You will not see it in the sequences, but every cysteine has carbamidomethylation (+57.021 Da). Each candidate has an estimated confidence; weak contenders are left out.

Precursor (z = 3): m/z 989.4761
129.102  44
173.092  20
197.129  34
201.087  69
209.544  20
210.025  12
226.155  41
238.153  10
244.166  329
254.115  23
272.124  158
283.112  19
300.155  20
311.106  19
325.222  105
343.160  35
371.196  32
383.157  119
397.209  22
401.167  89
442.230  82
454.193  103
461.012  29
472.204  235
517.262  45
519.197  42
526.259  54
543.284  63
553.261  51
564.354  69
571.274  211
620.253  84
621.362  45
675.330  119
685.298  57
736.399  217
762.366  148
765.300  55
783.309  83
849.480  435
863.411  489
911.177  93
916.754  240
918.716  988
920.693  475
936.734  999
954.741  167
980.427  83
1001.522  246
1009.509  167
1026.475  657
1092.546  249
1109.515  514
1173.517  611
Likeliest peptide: EAAEAVPVKPAAGDLCTIM[Oxidation]YTSGTTGDPK [very likely, 90%]
Modifications: oxidation on M19 | Protein match: Long-chain-fatty-acid--CoA ligase (CHLRE_03g182050v5, A8JH58) | Residues: 203-231 | Organism: Chlamydomonas reinhardtii | Order not shown by the fragments: E1-A2, P7-I18, G23-T24, T25-D27, P28-K29
Annotation: 244.17 = y2, 517.26 = y5, 675.33 = y7, 762.37 = y8, 863.41 = y9, 1026.48 = y10, 1173.52 = y11, 201.09 = b2, 272.12 = b3, 401.17 = b4, 472.20 = b5, 571.27 = b6, 129.10 = y1-H2O, 226.16 = y2-H2O, 1109.52 = y11-CH4SO, 254.12 = b3-H2O, 383.16 = b4-H2O, 454.19 = b5-H2O, 553.26 = b6-H2O, 173.09 = a2, 300.16 = internal EAV, 325.22 = internal PVK, 343.16 = internal AAEA, 371.20 = internal AEAV, 397.21 = internal EAVP, 564.35 = internal PVKPAA

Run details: The sample under study is from Chlamydomonas reinhardtii. Protein digestion was performed with trypsin. Mass spectrometer: Q Exactive HF.